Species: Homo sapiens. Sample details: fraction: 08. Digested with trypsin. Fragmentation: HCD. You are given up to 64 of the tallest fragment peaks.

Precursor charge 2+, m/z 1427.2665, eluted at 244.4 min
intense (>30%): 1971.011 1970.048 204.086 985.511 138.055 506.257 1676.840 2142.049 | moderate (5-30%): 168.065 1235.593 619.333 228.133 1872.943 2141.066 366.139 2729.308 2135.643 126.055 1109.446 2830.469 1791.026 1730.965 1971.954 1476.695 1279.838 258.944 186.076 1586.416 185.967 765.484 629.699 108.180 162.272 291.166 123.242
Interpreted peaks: 291.166 -> y3 +GSK; 506.257 -> y5 +SQ; 619.333 -> y6 +L; 1235.593 -> y11; 1676.840 -> y15; 1872.943 -> y17 +PV; 1970.048 -> y18 +P; 985.511 -> y18²⁺; 2141.066 -> y20 +GN; 228.133 -> b2 +VQ
Best candidate: VQLATSIGNPPVSLLQQC[Carbamidomethyl]TNILSQGSK (confidence 90%)
Modifications: carbamidomethylation on C18
Elemental formula: C122H209N35O41S
Monoisotopic mass: 2852.5066 Da
Error: +4.2 ppm
Intensity explained: 39%
Bond coverage: 9 of 26
Protein match: General vesicular transport factor p115 (USO1, O60763)
Position in protein: 461-487
Taxon: Homo sapiens
Observed mass: 2852.518 Da
Order taken from the database: V1-Q2, L3-I7, G8-N9, P11-V12, S13-Q16, Q17-I21, S23-Q24, G25-K27